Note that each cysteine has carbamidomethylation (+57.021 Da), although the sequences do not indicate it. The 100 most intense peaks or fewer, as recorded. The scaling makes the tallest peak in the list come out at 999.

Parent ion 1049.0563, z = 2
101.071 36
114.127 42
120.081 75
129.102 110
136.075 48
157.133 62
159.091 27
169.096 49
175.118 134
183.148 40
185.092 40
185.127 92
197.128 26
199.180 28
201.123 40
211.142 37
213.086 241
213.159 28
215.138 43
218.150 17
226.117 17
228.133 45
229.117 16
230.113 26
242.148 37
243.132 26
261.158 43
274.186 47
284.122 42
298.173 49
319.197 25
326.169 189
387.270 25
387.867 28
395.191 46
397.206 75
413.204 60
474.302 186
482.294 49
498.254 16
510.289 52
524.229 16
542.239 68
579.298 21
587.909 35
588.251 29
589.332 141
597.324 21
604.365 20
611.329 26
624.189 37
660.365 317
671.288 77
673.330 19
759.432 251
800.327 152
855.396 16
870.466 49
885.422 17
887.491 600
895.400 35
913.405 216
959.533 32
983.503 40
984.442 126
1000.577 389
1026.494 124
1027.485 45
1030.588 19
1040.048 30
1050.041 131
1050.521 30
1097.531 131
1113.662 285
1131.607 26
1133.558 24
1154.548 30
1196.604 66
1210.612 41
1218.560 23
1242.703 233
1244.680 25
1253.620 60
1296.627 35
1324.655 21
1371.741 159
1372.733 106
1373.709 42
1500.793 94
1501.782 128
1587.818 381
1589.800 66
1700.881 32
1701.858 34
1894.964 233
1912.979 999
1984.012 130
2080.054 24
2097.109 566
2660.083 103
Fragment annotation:
| m/z | ion |
|---|---|
| 175.12 | y1 |
| 274.19 | y2 |
| 387.27 | y3 |
| 474.30 | y4 |
| 589.33 | y5 |
| 660.37 | y6 |
| 759.43 | y7 |
| 887.49 | y8 |
| 1000.58 | y9 |
| 1113.66 | y10 |
| 1242.70 | y11 |
| 1371.74 | y12 |
| 1500.79 | y13 |
| 1587.82 | y14 |
| 1912.98 | y17 |
| 1984.01 | y18 |
| 185.13 | b2 |
| 397.21 | b4 |
| 510.29 | b5 |
| 597.32 | b6 |
| 984.44 | b9 |
| 1097.53 | b10 |
| 1210.61 | b11 |
| 870.47 | y8-NH3 |
| 1894.96 | y17-H2O |
| 983.50 | y18-H2O++ |
| 157.13 | a2 |
| 482.29 | a5 |
| 1040.05 | precursor-H2O++ |
| 2097.11 | precursor |
| 169.10 | int AP |
| 185.09 | int PD-CO |
| 201.12 | int LS |
| 213.09 | int PD |
| 213.16 | int LV |
| 215.14 | int EL-CO |
| 228.13 | int QV |
| 229.12 | int DL |
| 242.15 | int IQ |
| 243.13 | int EL |
| 284.12 | int APD |
| 326.17 | int PDL |
| 413.20 | int PDLS |
| 671.29 | int PDLSEE |
| 101.07 | immonium Q |
First choice: IAPDLSEEELIQVADSLVR
Confidence: near certain
Share of listed intensity explained: 72%
Protein: Dihydroorotate dehydrogenase (quinone) (pyrD, P0A7E2)
Protein positions: 218-236
Order not fixed by the main ion series: P3-D4

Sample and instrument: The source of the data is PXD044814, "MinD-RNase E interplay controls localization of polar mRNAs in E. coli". The sample was sourced from Escherichia coli. The sample: strain: chi1488 (minicell-producing); material: minicells (cell poles); extract: anti-GFP pull-down of MS2-GFP-bound RNA, on-bead tryptic digest. The digest was prepared with trypsin. Mass spectrometer: Q Exactive Plus. Fragment peaks have been charge-reduced to 1+ wherever their charge could be determined.